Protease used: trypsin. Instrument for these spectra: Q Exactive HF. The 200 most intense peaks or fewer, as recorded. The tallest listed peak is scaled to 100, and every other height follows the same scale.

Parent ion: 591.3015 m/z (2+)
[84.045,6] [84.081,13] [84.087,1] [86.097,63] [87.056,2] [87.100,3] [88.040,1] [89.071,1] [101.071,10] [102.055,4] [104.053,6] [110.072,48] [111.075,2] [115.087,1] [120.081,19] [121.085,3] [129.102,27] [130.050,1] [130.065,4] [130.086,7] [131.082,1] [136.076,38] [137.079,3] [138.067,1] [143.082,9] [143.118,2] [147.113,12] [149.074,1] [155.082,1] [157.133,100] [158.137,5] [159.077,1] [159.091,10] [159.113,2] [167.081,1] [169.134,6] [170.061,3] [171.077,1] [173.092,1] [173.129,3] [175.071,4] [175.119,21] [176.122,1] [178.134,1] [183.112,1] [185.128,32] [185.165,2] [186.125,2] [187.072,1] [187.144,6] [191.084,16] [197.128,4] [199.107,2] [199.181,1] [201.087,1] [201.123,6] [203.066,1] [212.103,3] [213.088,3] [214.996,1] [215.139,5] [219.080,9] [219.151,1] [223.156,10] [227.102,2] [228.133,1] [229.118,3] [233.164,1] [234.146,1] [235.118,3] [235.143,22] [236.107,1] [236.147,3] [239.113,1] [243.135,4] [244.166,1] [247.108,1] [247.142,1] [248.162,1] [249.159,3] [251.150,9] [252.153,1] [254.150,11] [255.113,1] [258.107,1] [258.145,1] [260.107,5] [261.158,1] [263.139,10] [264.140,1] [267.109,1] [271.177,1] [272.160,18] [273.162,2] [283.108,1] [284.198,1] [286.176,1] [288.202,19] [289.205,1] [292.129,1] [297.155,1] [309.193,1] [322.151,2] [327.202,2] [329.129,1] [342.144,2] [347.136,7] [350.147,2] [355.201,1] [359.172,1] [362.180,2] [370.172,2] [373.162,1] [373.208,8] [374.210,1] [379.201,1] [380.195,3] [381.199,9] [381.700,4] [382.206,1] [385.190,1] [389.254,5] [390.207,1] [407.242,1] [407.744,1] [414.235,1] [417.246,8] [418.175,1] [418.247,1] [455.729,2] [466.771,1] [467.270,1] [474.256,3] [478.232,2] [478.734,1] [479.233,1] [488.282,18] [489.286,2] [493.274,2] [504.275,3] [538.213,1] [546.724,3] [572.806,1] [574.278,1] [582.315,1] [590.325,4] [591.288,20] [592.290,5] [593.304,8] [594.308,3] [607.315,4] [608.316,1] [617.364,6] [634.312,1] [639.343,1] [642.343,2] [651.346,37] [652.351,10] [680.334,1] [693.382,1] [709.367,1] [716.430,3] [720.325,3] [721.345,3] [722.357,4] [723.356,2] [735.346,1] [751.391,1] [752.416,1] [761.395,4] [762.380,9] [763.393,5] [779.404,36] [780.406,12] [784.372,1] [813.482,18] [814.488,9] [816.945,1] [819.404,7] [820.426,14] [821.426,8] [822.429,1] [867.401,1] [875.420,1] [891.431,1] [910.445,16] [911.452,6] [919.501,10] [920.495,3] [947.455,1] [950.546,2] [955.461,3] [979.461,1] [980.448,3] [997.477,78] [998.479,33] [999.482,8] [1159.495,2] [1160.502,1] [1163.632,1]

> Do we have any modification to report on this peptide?
No, none to report.

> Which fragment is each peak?
y(1) +R (175.12), y(2) +L (288.20), y(3) +E (417.25), y(4) +A (488.28), y(5) +Y (651.35), y(6) +Q (779.40), y(6)²⁺ (390.21), y(7) +M (910.45), y(7)²⁺ (455.73), y(8) +S (997.48), b(2) +AI (185.13), b(3) +S (272.16), y(2)-NH3 (271.18), y(6)-H2O (761.40), y(6)-NH3 (762.38), y(6)-H2O²⁺ (381.20), y(8)-H2O (979.46), y(8)-NH3 (980.45), b(3)-H2O (254.15), b(4)-H2O (385.19), a(2) (157.13), a(3) (244.17), internal AE-CO (173.09), internal IS-CO (173.13), internal IS-H2O (183.11), internal SM-CO (191.08), internal AE (201.09), internal IS (201.12), internal EL-CO (215.14), internal SM (219.08), internal EL (243.14), internal MQ (260.11), internal QY (292.13), internal SMQ-H2O (329.13), internal SMQ (347.14), imm(E-H2O) (84.05), imm(L/I) (86.10), imm(Q) (101.07), imm(E) (102.06), imm(M) (104.05), imm(Y) (136.08), imm(L/I) M+1 (87.10), imm(Y) M+1 (137.08), a(2) M+1 (158.14), y(1) M+1 (176.12), b(3) M+1 (273.16), y(2) M+1 (289.21), y(6)-H2O²⁺ M+1 (381.70), y(6)-H2O²⁺ M+2 (382.21), y(3) M+1 (418.25), y(4) M+1 (489.29), y(5) M+1 (652.35), y(6) M+1 (780.41), y(7) M+1 (911.45), y(8) M+1 (998.48), y(8) M+2 (999.48)

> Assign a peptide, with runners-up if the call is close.
AISMQYAELR [very strong, 99%]
Another precursor seems to contribute: HLEINPDHPVIDTLR [z=3] - b(2) (251.15), b(3) (380.20), y(3) (389.25), b(4) (493.27), y(4) (504.28), y(5) (617.36), y(6) (716.43), y(7) (813.48), b(7) (819.40), y(8) (950.55)